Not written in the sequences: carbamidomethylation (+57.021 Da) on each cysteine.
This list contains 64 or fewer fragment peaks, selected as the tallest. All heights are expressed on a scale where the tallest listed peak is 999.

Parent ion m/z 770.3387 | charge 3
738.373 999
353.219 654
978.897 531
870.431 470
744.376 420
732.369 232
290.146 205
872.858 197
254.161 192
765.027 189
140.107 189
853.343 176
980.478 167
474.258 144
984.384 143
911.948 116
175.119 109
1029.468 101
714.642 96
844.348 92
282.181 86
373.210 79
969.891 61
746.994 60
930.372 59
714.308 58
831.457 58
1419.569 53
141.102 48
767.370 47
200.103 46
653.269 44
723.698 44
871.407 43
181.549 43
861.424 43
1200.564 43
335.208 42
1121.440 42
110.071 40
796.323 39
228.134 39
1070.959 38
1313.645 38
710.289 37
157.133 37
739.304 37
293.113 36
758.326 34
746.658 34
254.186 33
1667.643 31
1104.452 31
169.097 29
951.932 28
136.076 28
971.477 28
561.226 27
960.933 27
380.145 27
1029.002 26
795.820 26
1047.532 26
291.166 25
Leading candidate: APK[Propionyl]PDGPGGGPGGSHMGGNYGDDR
Match confidence: 0.90
PTMs: propionylation on K3; Chemical formula: C95H141N31O35S; Calculated mass: 2307.9927 Da; Mass error: +0.7 ppm; Matched intensity: 41%; Bond coverage: 15 of 23; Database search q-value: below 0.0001; Source protein: RNA-binding protein FUS (FUS, P35637); Residues: 449-472; Observed mass: 2307.994 Da; Order not fixed by the main ion series: P11-S14, N19-D22
Peaks accounted for:
y1	175.119
y2	290.146
y6	739.304
y7	796.323
y8	853.343
y9	984.384
y10	1121.440
y10 2+	561.226
y14	1419.569
y14 2+	710.289
y17 2+	795.820
y18 2+	844.348
y19 2+	872.858
y20 2+	930.372
y21 2+	978.897
y22 2+	1070.959
y22 3+	714.308
y23 3+	746.658
b2	169.097
b3	353.219
y21-H2O 2+	969.891
b3-H2O	335.208
a2	141.102
imm(H)	110.071
imm(Y)	136.076
y22 3+ isotope	714.642
y23 3+ isotope	746.994

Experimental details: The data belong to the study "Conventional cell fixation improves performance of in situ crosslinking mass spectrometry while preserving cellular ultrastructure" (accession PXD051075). Species listed for the study: Escherichia coli and Homo sapiens. Sample details: strain: A549; material: cells; treatment: 4% formaldehyde fixation; dose: 1 mM labeling reagent; time: 30 min labeling; medium: Ham's F-12K with 10% FBS. Protease used: trypsin. MS/MS on Orbitrap Eclipse, fragmentation by HCD.